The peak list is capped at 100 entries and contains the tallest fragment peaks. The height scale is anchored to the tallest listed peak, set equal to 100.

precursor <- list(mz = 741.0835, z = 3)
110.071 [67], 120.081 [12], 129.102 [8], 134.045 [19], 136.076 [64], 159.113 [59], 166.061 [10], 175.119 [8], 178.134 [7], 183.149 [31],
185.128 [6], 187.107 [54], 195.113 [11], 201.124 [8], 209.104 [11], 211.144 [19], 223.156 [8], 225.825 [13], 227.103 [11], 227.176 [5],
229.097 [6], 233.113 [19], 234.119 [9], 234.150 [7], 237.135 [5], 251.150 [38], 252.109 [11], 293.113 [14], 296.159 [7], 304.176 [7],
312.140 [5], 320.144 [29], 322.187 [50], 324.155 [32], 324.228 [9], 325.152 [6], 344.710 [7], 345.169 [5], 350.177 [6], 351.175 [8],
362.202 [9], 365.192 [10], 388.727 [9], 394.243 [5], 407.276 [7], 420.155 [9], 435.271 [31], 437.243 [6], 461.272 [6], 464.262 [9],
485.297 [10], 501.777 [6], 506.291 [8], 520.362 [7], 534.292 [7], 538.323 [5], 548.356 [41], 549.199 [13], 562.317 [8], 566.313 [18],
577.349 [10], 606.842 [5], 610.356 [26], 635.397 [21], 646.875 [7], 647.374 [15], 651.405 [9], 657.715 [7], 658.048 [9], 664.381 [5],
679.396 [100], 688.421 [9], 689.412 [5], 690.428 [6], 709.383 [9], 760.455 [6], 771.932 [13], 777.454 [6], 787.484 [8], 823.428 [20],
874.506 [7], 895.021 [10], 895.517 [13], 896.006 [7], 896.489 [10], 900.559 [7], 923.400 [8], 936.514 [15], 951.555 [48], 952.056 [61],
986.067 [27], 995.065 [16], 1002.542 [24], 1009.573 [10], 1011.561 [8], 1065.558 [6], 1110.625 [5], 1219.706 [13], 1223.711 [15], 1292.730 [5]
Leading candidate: LHALLMPPEPIIINHVISVD (99%)
PTMs: none; Error: -2.4 ppm; Explained intensity: 66%; Backbone bonds with an ion: 13 of 19; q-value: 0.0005; From protein: SWI/SNF-related matrix-associated actin-dependent regulator of chromatin subfamily D member 1 (SMARCD1, Q96GM5); Residues: 361-380; Organism: Homo sapiens; Order taken from the database: L1-H2, P8-E9, P10-I11, I13-V16
Ion assignments: b6 = 679.396 | H immonium = 110.071 | b17++ isotope = 952.056 | internal SV-CO = 159.113 | internal SV = 187.107 | b3 = 322.187 | b17++ = 951.555 | b5 = 548.356 | b2 = 251.150 | internal PPE = 324.155 | b4 = 435.271 | internal PI-CO = 183.149 | y3 = 320.144 | y11++ = 610.356 | b9 = 1002.542 | y1 = 134.045 | y2 = 233.113 | internal PI = 211.144 | b18++ = 995.065 | internal PPEPII = 647.374 | b16++ isotope = 895.517 | y11 = 1219.706 | y14++ = 771.932 | internal PP = 195.113 | internal NH = 252.109 | internal HA = 209.104 | internal PE = 227.103 | internal INH = 365.192 | b16++ = 895.021 | y8 = 896.489 | y9 = 1009.573 | internal INHV = 464.262 | b7++ = 388.727 | a6 = 651.405 | internal PII = 324.228 | internal NHV = 351.175 | internal IS = 201.124 | a2 = 223.156 | a5 = 520.362 | internal PPEPI = 534.292 | b3-H2O = 304.176 | a4 = 407.276 | internal PEPI = 437.243 | internal AL = 185.128 | b9++ = 501.777 | internal LL = 227.176 | internal HV = 237.135 | b11++ = 606.842

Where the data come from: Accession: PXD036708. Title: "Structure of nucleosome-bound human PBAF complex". Organism(s): Homo sapiens. Structural study of the recombinant 13-subunit human PBAF chromatin remodeling complex bound to an in vitro acetylated nucleosome in the ADP-BeF3 state. Cross-linking mass spectrometry of the PBAF-nucleosome complex supported cryo-EM model building; the three runs are repeat injections of one cross-linked sample. Proteolytic enzyme: trypsin. Instrument: Q Exactive, HCD.